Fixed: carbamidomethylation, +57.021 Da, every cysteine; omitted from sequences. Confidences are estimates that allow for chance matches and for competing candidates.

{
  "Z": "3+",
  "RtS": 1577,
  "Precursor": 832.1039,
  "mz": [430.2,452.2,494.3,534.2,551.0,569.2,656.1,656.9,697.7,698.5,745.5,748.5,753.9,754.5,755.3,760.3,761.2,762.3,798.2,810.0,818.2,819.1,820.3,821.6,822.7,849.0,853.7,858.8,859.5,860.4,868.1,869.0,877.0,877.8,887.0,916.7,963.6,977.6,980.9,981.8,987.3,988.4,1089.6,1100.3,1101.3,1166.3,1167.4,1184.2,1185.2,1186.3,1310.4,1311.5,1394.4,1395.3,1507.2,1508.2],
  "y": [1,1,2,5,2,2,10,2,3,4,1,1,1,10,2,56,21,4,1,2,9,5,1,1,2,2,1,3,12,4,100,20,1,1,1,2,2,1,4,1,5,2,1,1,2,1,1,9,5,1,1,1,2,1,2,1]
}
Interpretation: TGPSLLTQSNGQPILQVPEPFDR
Reliability: high
Other candidates: nothing close
Mods: none
Precursor error: +1.4 ppm
Intensity explained: 72%
Bonds covered: 7 of 22
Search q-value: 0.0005
Fragment ions:
534.2 → y(4)
569.2 → b(6)
656.1 → y(11) 2+
697.7 → b(14) 2+
754.5 → b(15) 2+
760.3 → y(6)
761.2 → y(6) 13C
818.2 → b(16) 2+
858.8 → b(17)-H2O 2+
868.1 → b(17) 2+
980.9 → b(19) 2+
987.3 → y(8)
988.4 → y(8) 13C
1184.2 → b(12)
1185.2 → b(12) 13C
1394.4 → b(14)
1395.3 → b(14) 13C

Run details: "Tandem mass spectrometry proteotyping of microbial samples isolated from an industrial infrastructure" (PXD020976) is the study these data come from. Cell pellets lysed in LDS buffer with bead-beating, short SDS-PAGE migration, in-gel trypsin digestion, nanoLC C18 gradient, LTQ-Orbitrap XL MS/MS. Digestion was done with trypsin. Fragments were measured at unit resolution, so match them within 0.5 m/z.